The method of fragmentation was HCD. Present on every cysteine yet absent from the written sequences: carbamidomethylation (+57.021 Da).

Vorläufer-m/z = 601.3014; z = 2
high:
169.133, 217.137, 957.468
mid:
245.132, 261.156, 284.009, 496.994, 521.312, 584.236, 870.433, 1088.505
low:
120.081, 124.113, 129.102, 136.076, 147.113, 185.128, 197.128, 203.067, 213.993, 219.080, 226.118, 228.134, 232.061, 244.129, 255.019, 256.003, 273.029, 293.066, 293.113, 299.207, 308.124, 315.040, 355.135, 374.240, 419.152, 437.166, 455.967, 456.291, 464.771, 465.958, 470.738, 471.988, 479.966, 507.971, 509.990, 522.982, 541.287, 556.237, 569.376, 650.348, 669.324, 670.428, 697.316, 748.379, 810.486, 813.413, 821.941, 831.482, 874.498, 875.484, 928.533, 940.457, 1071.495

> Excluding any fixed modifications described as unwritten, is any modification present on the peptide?
No, none to report.

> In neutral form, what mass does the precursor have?
1200.588 Da [(m/z − 1.00728) × 2].

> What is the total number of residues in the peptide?
Its length is 10 residues.

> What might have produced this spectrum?
IMSGYEFINK
P(correct): 99%

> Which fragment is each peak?
120.081 = Imm-F, 129.102 = y1-18, 136.076 = Imm-Y, 147.113 = y1, 217.137 = a2, 219.080 = internal MS, 228.134 = internal IN, 244.129 = y2-17, 245.132 = b2, 261.156 = y2, 293.113 = internal YE, 308.124 = internal SGY, 374.240 = y3, 437.166 = internal SGYE, 521.312 = y4, 650.348 = y5, 813.413 = y6, 870.433 = y7, 957.468 = y8, 1088.505 = y9

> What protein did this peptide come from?
Tyrosine--tRNA ligase, mitochondrial (YARS2, Q9Y2Z4), residues 251 to 260.

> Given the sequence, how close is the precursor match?
The computed m/z is 601.2997; the error is therefore +2.8 ppm.

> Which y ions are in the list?
y1, y2, y3, y4, y5, y6, y7, y8 and y9.